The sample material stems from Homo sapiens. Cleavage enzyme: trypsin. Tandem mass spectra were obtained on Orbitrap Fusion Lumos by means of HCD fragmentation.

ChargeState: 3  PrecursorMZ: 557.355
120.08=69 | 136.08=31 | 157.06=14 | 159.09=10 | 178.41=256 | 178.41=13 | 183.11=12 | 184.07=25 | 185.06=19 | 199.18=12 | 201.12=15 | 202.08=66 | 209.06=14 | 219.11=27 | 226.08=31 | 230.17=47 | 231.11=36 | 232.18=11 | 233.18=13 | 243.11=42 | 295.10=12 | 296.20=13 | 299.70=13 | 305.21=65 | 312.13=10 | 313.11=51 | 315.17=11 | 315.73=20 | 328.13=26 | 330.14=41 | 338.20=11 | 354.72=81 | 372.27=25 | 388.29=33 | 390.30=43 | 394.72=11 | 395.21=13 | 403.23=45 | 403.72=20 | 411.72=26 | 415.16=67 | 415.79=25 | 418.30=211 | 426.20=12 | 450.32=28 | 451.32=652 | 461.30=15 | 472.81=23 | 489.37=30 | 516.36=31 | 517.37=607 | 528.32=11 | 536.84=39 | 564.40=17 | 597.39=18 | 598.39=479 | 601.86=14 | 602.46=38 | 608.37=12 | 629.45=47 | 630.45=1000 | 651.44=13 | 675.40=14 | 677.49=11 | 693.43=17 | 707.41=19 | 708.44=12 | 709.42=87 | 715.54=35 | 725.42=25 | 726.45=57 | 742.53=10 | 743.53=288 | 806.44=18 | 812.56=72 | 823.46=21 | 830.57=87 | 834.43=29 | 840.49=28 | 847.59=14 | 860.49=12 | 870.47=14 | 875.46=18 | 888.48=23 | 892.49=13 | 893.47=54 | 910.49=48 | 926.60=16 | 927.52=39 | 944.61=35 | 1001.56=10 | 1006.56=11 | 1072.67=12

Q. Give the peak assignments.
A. 120.08 imm F; 183.11 internal IS-H2O; 184.07 internal SN-H2O; 201.12 internal IS; 202.08 internal SN; 243.11 internal NQ; 299.70 y(2)²⁺; 305.21 whole tag; 312.13 internal SNQ-H2O; 315.17 internal ISN; 330.14 internal SNQ; 390.30 a(1); 418.30 b(1); 451.32 y(1); 489.37 a(2); 517.37 b(2); 598.39 y(2); 602.46 a(3); 630.45 b(3); 708.44 y(3)-H2O; 709.42 y(3)-NH3; 715.54 a(4); 726.45 y(3); 743.53 b(4); 812.56 b(5)-H2O; 823.46 y(4)-NH3; 830.57 b(5); 840.49 y(4); 910.49 y(5)-NH3; 926.60 b(6)-H2O; 927.52 y(5); 944.61 b(6); 1072.67 b(7)

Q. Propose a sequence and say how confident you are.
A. [TMTpro]-LVLISNQFK[TMTpro] (0.99)

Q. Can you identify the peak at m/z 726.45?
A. The peak at m/z 726.45 is assigned to y(3), which represents the last 3 residues (QFK), charge 1+.